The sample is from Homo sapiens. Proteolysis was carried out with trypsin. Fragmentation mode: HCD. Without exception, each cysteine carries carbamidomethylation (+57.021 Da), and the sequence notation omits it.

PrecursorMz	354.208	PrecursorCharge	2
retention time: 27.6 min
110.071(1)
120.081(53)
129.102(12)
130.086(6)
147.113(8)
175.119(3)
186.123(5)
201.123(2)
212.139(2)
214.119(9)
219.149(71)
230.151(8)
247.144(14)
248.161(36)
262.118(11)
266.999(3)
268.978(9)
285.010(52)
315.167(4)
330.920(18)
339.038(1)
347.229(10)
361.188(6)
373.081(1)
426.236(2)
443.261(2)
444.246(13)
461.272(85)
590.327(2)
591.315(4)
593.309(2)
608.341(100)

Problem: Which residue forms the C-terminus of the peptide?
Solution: The residue is lysine (K).

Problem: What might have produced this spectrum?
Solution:
* VFNVTK (prob. 99%)

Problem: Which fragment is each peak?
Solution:
147.113: y1
248.161: y2
347.229: y3
461.272: y4
608.341: y5
247.144: b2
361.188: b3
129.102: y1-H2O
130.086: y1-NH3
230.151: y2-H2O
443.261: y4-H2O
444.246: y4-NH3
590.327: y5-H2O
591.315: y5-NH3
219.149: a2
186.123: int. NV-CO
201.123: int. VT
214.119: int. NV
262.118: int. FN
315.167: int. NVT
120.081: imm F